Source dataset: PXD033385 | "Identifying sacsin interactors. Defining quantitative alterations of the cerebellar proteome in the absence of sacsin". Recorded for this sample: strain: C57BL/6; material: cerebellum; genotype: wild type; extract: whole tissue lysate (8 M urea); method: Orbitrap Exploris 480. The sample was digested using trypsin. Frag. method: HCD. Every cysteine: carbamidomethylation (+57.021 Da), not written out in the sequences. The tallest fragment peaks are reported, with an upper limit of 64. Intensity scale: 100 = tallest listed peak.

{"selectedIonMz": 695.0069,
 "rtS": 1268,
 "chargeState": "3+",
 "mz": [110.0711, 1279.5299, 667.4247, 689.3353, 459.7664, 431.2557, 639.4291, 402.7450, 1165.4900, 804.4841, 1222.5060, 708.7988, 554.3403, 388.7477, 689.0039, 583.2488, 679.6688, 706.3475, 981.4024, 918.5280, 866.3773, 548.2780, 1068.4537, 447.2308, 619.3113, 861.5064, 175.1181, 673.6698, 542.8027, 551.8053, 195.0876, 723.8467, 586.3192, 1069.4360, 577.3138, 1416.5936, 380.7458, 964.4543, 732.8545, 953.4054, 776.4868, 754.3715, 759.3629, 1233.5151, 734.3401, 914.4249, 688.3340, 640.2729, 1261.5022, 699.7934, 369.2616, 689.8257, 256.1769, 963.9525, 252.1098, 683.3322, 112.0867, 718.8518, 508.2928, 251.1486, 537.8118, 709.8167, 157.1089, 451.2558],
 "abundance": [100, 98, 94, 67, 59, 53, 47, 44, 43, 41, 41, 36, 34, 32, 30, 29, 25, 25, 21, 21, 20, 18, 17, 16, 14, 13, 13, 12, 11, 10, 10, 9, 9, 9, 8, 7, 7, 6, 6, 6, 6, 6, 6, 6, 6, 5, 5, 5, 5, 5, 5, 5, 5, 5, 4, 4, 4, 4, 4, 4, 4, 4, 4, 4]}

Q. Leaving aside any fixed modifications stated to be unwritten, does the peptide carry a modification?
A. The answer is yes: formylation on S12.

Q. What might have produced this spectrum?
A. RVLGQLHGGPSS[Formyl]CSATGTNR
How sure: fairly high, 85%
Alternatives: RVLGQLHGGPS[Formyl]SCSATGTNR - very low, 5%

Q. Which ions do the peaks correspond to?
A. {"y1": 175.12, "y4": 447.23, "y5": 548.28, "y6": 619.31, "y7": 706.35, "y8": 866.38, "y9": 981.40, "y11": 1165.49, "y11^2": 583.25, "y12": 1222.51, "y13": 1279.53, "y13^2": 640.27, "y14": 1416.59, "y14^2": 708.80, "y18^2": 914.42, "y19^2": 963.95, "b2": 256.18, "b3": 369.26, "b5": 554.34, "b6": 667.42, "b7": 804.48, "b7^2": 402.75, "b8": 861.51, "b8^2": 431.26, "b9": 918.53, "b9^2": 459.77, "b10^2": 508.29, "b11^2": 551.81, "b13^2": 689.34, "b14^2": 732.85, "y1-H2O": 157.11, "y7-H2O": 688.33, "y14-H2O^2": 699.79, "b9-NH3^2": 451.26, "b11-H2O^2": 542.80, "b14-H2O^2": 723.85, "b15-H2O^2": 759.36, "a6": 639.43, "a7": 776.49, "precursor-H2O^3": 689.00, "HG internal": 195.09, "LH internal": 251.15, "HGG internal": 252.11, "imm. H": 110.07, "imm. R-NH3": 112.09, "y19^2+i": 964.45}